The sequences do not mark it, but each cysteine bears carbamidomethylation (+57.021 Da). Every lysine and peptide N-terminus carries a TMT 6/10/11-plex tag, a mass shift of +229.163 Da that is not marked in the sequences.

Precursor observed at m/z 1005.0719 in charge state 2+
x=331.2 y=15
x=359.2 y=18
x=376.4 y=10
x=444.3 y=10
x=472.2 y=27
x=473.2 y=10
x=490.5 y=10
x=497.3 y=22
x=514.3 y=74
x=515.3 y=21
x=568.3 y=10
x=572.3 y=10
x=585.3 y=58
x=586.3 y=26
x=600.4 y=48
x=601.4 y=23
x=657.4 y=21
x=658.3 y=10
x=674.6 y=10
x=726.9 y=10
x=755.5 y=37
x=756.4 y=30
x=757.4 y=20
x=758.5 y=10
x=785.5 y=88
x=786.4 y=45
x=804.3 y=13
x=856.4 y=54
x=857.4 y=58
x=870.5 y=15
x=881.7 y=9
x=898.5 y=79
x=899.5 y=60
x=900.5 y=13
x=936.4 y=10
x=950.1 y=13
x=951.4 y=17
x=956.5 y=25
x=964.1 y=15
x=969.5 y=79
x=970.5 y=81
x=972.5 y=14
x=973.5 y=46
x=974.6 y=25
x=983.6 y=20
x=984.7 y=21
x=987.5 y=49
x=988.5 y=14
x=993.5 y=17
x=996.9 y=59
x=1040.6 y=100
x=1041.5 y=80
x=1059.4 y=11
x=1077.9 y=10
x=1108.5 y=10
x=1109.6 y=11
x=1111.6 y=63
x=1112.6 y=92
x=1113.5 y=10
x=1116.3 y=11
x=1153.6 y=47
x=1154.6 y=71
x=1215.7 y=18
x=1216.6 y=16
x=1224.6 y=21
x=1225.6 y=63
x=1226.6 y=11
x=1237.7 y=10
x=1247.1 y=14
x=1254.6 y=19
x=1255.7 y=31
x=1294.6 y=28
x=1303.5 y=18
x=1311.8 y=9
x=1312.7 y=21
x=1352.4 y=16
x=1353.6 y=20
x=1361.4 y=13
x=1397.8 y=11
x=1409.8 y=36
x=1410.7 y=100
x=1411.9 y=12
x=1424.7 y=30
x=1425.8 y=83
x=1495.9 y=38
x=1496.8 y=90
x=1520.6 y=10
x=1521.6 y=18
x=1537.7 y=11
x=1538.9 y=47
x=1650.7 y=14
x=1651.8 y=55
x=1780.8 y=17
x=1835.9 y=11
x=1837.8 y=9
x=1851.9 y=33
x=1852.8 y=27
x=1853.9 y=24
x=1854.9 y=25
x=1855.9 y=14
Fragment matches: y5 514.3, y6 +A 585.3, y8 +GI 755.5, y9 +T 856.4, y12 +AAI 1111.6, y13 +I 1224.6, y15 +GQ 1409.8, y16 +Q 1537.7, b1 +E 359.2, b2 +L 472.2, b3 +Q 600.4, b4 +G 657.4, b5 +Q 785.5, b6 +I 898.5, b9 +AAI 1153.6, b10 +T 1254.6, b11 +G 1311.8, b12 +I 1424.7, b13 +A 1495.9, y5-NH3 497.3, y6-NH3 568.3, b10-NH3 1237.7, a1 331.2, a2 444.3, a3 572.3, a6 870.5, b7-H2O or y10-H2O 951.4, y10 or b7 969.5, y11 or b8 1040.6, precursor-NH3++ 996.9, b2 M+1 473.2, y5 M+1 515.3, y6 M+1 586.3, b3 M+1 601.4, b4 M+1 658.3, b5 M+1 786.4
Top candidate: ELQGQIAAITGIAPGGQR (99%)
PTMs: only the fixed ones | Chemical formula: C84[13C]4H150N25[15N]O27 | Calculated mass: 2008.1268 Da | Precursor error: +1.2 ppm | Share of listed intensity explained: 41% | Bonds covered: 11 of 17 | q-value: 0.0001 | Source protein: Ubiquitin thioesterase OTU1 (YOD1, Q5VVQ6) | Location: 71-88 | Protein's organism: Homo sapiens | Observed mass: 2008.129 Da | Order not shown by the fragments: A7-I9, P14-R18

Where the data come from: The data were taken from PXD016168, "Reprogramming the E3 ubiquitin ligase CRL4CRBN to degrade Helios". The sample analysed here came from Homo sapiens. Experimental condition: run type: fraction series; strain: Jurkat; material: cells; health: T-cell acute lymphoblastic leukemia cell line; time: 4 hours; tmt channels: vehicle (DMSO) x3, ALV1 1 µM, ALV2 1 µM; fraction: 6. The digesting enzyme was trypsin. Precursors were fragmented using CID; instrument: Orbitrap Fusion Lumos. Fragment masses are of low resolution, good to about 0.5 m/z.